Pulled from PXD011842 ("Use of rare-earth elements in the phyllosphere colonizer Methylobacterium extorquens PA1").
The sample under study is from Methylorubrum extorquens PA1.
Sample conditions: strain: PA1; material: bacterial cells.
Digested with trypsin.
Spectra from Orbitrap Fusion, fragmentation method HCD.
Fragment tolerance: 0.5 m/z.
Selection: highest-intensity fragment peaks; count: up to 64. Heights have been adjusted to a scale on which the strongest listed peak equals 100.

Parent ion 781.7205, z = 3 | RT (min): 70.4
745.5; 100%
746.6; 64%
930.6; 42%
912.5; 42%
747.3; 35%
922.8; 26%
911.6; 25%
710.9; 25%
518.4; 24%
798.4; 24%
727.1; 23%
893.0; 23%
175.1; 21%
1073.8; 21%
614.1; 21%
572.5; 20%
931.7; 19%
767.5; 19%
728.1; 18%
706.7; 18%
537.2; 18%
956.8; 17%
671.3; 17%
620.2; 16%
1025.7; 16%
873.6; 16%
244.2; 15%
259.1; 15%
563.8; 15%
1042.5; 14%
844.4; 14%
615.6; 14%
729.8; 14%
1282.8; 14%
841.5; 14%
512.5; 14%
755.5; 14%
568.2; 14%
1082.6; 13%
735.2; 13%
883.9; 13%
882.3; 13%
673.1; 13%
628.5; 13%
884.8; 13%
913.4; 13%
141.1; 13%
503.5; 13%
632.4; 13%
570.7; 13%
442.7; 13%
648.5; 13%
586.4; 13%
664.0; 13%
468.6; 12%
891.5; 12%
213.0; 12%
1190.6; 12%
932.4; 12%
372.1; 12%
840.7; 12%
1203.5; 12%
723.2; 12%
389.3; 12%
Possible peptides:
1) AQHTC(+57.02)SLILEEMGQGGLETIR, confident, 99%
Modified residues: carbamidomethylation on C5; Formula: C97H163N29O34S2; Theoretical neutral mass: 2342.1359 Da; Explained intensity: 32%; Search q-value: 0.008; Taxon: Methylorubrum extorquens; Observed mass: 2342.140 Da; Order not fixed by the main ion series: A1-L7, L9-E10, G15-L17, T19-I20
Matched peaks:
mz,ion
745.5,y7
930.6,y9
912.5,y9-H2O
911.6,b8
518.4,y4
798.4,b7
727.1,b13-H2O^2
175.1,y1
931.7,y9 isotope
873.6,y8
1282.8,b11
913.4,y9-H2O isotope
1190.6,y11
389.3,y3